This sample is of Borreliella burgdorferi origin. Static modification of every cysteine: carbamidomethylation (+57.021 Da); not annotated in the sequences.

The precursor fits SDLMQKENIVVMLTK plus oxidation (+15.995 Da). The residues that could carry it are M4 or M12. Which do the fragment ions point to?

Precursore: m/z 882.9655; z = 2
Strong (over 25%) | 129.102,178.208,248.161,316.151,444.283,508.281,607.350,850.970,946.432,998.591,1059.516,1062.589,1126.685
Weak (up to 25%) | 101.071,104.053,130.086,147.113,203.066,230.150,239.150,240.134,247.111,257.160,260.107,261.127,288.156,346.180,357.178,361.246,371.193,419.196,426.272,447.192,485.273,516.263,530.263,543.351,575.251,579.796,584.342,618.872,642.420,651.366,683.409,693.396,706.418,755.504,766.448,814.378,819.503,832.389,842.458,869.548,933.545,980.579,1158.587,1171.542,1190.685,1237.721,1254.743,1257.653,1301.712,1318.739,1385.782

With the modification on M12 there is a fit to y4 at 508.281, b9 at 1059.516 and y9 at 1062.589; with it on M4 there is not. Assigned site M12: SDLMQKENIVVM(ox)LTK.

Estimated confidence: 0.99
Identified fragments:
m/z 316.151: b3
m/z 998.591: y9-64
m/z 129.102: y1-18
m/z 248.161: y2
m/z 1062.589: y9
m/z 1126.685: y10-64
m/z 1059.516: b9
m/z 850.970: prec-64^2
m/z 508.281: y4
m/z 946.432: b8
m/z 607.350: y5
m/z 444.283: y4-64
m/z 1190.685: y10
m/z 543.351: y5-64
m/z 447.192: b4
m/z 203.066: b2
m/z 361.246: y3
m/z 147.113: y1
m/z 1158.587: b10
m/z 933.545: y8
m/z 869.548: y8-64
m/z 706.418: y6
m/z 260.107: MQ internal
m/z 575.251: b5
m/z 832.389: b7
m/z 642.420: y6-64
m/z 1254.743: y11-64
m/z 130.086: y1-17
m/z 1257.653: b11
m/z 104.053: Imm-M
m/z 230.150: y2-18
m/z 530.263: b9^2
m/z 814.378: b7-18
m/z 1318.739: y11
m/z 288.156: a3
m/z 485.273: KENI internal
m/z 755.504: y7-64
m/z 101.071: Imm-Q
m/z 419.196: a4
m/z 1301.712: y11-17
m/z 651.366: y11-17^2
m/z 261.127: M(ox)L internal
m/z 247.111: VM(ox) internal
m/z 579.796: b10^2
m/z 257.160: QK internal
m/z 346.180: VVM(ox) internal
m/z 1385.782: y12-64
m/z 819.503: y7
m/z 426.272: NIVV internal
m/z 357.178: ENI internal